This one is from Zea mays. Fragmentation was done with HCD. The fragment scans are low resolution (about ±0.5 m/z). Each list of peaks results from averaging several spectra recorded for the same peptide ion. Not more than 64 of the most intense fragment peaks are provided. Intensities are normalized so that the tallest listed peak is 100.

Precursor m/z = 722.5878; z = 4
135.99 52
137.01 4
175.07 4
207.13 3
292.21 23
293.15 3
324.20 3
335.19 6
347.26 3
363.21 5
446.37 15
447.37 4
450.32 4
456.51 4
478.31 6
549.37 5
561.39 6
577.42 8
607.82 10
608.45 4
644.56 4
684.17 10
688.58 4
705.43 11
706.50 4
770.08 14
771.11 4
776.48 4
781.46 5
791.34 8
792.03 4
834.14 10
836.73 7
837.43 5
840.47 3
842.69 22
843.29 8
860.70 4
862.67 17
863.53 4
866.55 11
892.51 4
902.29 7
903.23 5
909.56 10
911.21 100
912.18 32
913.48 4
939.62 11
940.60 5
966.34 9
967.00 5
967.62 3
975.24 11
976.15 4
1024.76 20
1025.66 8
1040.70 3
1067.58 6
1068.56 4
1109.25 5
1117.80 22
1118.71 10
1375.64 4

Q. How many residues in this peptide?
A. Number of residues: 26.

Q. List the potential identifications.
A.
1. AGYAPGHWVQPGQGDRWDQGYDVTAR (0.99)

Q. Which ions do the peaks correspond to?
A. 911.21 y16++, 135.99 Y immonium, 292.21 b3+, 1117.80 y19++, 842.69 y22+++, 1024.76 y18++, 862.67 y15++, 446.37 y4+, 770.08 y13++, 975.24 y17++, 939.62 b9+, 866.55 y23+++, 834.14 y14++, 607.82 y16+++, 684.17 y11++, 909.56 y8+, 966.34 y17-H2O++ or y17-NH3++, 561.39 y5+, 1067.58 b10+, 781.46 y7+, 363.21 b4+, 940.60 b9+ isotope, 175.07 y1+, 447.37 y4+ isotope, 892.51 y8-NH3+, 1068.56 b10+ isotope, 840.47 b8+, 347.26 y3+

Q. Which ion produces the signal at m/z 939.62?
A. That peak, m/z 939.62, is b9+: the first 9 residues (AGYAPGHWV), charge 1+.

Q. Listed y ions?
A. y1, y3, y4, y5, y7, y8, y11, y13, y14, y15, y16, y17, y18, y19, y22 and y23.

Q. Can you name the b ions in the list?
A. b3, b4, b8, b9 and b10.